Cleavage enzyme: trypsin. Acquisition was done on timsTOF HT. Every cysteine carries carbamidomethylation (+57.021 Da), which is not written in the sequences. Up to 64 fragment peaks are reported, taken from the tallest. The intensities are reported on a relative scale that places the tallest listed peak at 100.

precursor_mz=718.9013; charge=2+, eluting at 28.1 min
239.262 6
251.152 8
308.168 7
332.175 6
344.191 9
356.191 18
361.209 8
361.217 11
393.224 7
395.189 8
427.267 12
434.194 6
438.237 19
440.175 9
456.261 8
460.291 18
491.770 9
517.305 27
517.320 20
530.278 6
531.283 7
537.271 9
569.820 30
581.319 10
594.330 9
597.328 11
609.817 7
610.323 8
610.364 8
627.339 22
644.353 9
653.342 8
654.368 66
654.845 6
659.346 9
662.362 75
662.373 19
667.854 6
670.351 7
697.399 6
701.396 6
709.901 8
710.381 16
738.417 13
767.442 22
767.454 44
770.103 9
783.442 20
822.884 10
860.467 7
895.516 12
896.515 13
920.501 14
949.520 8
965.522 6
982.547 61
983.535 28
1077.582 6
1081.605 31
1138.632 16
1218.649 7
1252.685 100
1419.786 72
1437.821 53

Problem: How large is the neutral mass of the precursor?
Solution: Multiplying (m/z − 1.00728) by 2 gives a neutral mass of 1435.788 Da.

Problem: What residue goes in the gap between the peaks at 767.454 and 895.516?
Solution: Difference 128.062, in line with glutamine (Q) (residue mass 128.059).

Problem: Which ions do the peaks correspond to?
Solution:
mz,ion
361.217,y3 +VSR
460.291,y4 +V
517.305,y5 +G
654.368,y6 +H
767.454,y7 +L
895.516,y8 +Q
982.547,y9 +S
491.770,y9++
1081.605,y10 +V
1138.632,y11 +G
569.820,y11++
1252.685,y12 +N
662.362,y13++ +A
356.191,b4
670.351,b7 +VSQ
783.442,b8 +L
920.501,b9 +H
344.191,y3-NH3
965.522,y9-NH3
653.342,y13-H2O++
438.237,b5-NH3
530.278,b11-NH3++
709.901,p-H2O++
710.381,p-NH3++
251.152,LH internal
393.224,HGVV internal
896.515,y8 iso1

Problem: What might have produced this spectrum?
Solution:
* IANGVSQLHGVVSR (confident)

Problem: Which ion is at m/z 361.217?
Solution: m/z 361.217 is identified as y3, representing the last 3 residues (VSR), charge 1+.

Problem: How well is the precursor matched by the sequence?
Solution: The error is -1.1 ppm, given a calculated m/z of 718.9021.

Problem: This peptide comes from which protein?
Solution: Alpha-glucan family phosphorylase (glgP, A0A3M7TI76), residues 265 to 278.